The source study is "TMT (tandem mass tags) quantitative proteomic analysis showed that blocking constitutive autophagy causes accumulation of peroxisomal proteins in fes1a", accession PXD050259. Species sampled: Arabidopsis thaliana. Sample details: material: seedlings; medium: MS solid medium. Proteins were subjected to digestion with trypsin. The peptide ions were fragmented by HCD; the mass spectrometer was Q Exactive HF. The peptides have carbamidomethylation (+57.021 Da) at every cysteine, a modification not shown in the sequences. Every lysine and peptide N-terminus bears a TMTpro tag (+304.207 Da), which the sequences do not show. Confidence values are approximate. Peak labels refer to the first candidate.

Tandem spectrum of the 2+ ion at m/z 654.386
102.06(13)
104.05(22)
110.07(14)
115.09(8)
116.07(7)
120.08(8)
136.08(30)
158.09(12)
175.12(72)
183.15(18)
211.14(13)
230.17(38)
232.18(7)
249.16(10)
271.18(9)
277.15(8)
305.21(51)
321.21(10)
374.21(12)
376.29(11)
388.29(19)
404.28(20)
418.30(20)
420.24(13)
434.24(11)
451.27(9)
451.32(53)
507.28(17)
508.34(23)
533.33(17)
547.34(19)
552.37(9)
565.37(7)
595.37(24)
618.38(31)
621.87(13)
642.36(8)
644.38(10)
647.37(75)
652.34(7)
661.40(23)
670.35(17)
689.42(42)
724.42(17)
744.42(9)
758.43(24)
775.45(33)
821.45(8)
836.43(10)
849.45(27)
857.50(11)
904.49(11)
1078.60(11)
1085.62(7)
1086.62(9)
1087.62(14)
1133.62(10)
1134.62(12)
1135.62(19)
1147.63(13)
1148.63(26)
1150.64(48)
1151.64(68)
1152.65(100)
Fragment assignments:
175.12 → y1 +R
451.27 → y3 +YL
661.40 → y5 +PI
775.45 → y6 +N
904.49 → y7 +E
404.28 → b1 +V
533.33 → b2 +E
647.37 → b3 +N
744.42 → b4 +P
857.50 → b5 +I
158.09 → y1-NH3
271.18 → y2-NH3
434.24 → y3-NH3
644.38 → y5-NH3
376.29 → a1
374.21 → internal PIY
102.06 → immonium E
136.08 → immonium Y
305.21 → tag ion
Candidate peptides: {"VENPIYLR": "secure"}
Modifications: only the fixed ones
Bond coverage: 6 of 7
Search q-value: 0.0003
Residues whose order the peaks leave open: Y6-L7